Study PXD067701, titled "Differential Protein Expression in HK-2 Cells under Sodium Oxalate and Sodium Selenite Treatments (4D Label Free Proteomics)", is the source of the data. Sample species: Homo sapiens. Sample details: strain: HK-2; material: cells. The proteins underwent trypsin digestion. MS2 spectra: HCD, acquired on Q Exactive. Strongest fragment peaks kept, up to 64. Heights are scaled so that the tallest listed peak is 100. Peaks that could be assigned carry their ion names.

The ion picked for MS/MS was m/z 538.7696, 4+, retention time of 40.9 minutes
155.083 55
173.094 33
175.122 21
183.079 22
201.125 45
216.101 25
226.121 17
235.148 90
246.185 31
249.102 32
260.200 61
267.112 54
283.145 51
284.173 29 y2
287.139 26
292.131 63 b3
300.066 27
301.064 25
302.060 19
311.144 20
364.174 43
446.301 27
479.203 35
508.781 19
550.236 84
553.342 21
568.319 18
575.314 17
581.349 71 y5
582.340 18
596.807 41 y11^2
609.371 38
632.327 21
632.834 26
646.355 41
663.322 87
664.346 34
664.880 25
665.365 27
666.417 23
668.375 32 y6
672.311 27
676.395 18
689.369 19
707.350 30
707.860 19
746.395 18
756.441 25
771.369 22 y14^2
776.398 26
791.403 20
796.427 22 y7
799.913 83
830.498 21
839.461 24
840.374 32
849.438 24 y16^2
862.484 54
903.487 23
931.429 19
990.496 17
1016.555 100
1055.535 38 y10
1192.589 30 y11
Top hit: SGFYVGSYVHGAMQSPSLHK
Probability: 90%
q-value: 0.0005
Protein: Elongation factor Ts, mitochondrial (TSFM, P43897)
Taxon: Homo sapiens
Measured neutral mass: 2151.049 Da
Cleavage: one end was not made by the enzyme
Order not shown by the fragments: S1-F3, V5-G6, S7-V9, G11-M13, P16-L18, H19-K20